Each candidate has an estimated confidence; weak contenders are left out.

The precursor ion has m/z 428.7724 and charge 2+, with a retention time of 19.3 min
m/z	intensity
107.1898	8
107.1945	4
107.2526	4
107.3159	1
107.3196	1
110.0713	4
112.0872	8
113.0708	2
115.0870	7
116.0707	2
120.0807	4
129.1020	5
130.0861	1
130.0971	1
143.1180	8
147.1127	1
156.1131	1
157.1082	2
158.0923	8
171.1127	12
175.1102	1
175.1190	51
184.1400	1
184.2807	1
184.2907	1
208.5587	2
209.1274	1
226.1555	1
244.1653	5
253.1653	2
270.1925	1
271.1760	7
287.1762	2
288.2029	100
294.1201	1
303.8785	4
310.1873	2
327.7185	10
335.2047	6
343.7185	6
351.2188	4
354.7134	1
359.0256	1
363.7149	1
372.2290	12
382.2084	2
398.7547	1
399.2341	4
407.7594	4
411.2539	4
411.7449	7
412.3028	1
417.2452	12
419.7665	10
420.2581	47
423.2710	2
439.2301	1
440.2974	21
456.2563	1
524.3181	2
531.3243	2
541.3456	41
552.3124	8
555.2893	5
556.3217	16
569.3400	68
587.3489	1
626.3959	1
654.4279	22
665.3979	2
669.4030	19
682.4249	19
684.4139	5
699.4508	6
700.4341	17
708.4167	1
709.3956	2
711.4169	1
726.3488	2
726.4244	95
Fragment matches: y_1+ +R = 175.1190 | y_2+ +I = 288.2029 | y_3+ +E = 417.2452 | y_4++ +R = 287.1762 | y_5++ +L = 343.7185 | y_6++ +G = 372.2290 | b_2+ +LG = 171.1127 | b_4+ +LR = 440.2974 | b_5+ +E = 569.3400 | b_6+ +I = 682.4249 | y_1-H2O+ = 157.1082 | y_1-NH3+ = 158.0923 | y_2-H2O+ = 270.1925 | y_2-NH3+ = 271.1760 | y_3-H2O+ = 399.2341 | y_4-NH3+ = 556.3217 | y_5-NH3+ = 669.4030 | y_5-NH3++ = 335.2047 | y_6-NH3+ = 726.4244 | y_6-NH3++ = 363.7149 | b_4-NH3+ = 423.2710 | b_5-NH3+ = 552.3124 | b_6-NH3+ = 665.3979 | a_2+ = 143.1180 | a_4+ = 412.3028 | a_5+ = 541.3456 | a_6+ = 654.4279 | prec-H2O++ = 419.7665 | prec-NH3++ = 420.2581 | int(GLRE) = 456.2563 | imm. R-NH3 = 112.0872
Best match: LGLREIR, probability 0.80; or GLLRELR, probability 0.05
Neutral mass: 855.530 Da

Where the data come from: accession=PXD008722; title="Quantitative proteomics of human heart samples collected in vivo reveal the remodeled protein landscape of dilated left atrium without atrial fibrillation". Species sampled: Homo sapiens. Conditions of this sample: material: right atrium biopsy; clinical group: mitral valve regurgitation; fraction: 7. Proteins were subjected to digestion with trypsin. Note that the data were acquired on Q Exactive with HCD fragmentation.